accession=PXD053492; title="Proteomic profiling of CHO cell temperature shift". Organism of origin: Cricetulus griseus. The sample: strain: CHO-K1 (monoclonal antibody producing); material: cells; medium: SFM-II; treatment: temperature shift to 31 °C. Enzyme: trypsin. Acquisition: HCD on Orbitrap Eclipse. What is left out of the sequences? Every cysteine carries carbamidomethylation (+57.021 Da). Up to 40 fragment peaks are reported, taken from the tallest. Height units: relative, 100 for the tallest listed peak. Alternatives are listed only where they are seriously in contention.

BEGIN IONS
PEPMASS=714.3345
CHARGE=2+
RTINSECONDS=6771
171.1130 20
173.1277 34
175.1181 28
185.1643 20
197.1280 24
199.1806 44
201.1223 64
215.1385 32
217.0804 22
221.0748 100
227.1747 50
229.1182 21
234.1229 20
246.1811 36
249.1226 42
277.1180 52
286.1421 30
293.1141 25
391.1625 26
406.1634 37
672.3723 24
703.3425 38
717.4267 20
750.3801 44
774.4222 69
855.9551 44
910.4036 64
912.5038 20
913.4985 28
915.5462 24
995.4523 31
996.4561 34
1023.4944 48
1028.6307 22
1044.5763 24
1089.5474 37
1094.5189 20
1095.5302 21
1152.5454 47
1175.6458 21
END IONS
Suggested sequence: FQDLGAAYEVLSD
Probability: 99%
Molecular formula: C64H94N14O23; Calculated mass: 1426.6616 Da; Intensity explained: 23%; Neutral mass: 1426.654 Da; Cleavage: one end was not made by the enzyme; Residues the ladder does not order: F1-Q2, L4-A7, Y8-E9, S12-D13
Peak labels: 221.0748: y2 | 391.1625: b3 | 703.3425: b7 | 995.4523: b9 | 996.4561: b9 isotope | 1094.5189: b10 | 1095.5302: b10 isotope | 1152.5454: y11